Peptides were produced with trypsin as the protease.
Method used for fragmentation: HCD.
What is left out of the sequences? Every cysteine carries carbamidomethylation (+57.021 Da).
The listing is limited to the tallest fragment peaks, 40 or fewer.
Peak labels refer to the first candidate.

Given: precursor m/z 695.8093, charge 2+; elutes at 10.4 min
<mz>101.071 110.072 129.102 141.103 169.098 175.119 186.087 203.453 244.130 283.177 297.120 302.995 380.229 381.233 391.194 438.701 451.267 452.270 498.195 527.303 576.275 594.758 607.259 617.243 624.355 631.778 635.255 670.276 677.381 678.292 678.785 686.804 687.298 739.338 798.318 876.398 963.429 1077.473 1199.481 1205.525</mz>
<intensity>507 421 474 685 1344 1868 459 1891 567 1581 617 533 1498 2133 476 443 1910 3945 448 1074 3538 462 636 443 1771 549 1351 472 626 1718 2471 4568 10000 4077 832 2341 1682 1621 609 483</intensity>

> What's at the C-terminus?
R = arginine.

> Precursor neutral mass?
Neutral mass: 1389.604 Da; formula: (m/z − 1.00728) × 2.

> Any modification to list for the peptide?
No, there is none to report.

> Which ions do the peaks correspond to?
687.298 (prec-NH3(2+)), 686.804 (prec-H2O(2+)), 739.338 (y(6)), 576.275 (y(5)), 876.398 (y(7)), 175.119 (y(1)), 963.429 (y(8)), 1077.473 (y(9)), 635.255 (b(6)-NH3), 798.318 (b(7)-NH3), 297.120 (b(3)-NH3), 1199.481 (b(11)-NH3), 631.778 (y(11)(2+)), 101.071 (a(1)), 1205.525 (y(10)), 391.194 (y(3)), 594.758 (y(10)-NH3(2+)), 186.087 (b(2)), 498.195 (b(5)-NH3), 438.701 (y(7)(2+)), 110.072 (imm(H))

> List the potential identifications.
QGQNSHYGQTDR (prob. 0.99)

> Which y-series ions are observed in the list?
y1, y3, y5, y6, y7, y8, y9, y10 and y11.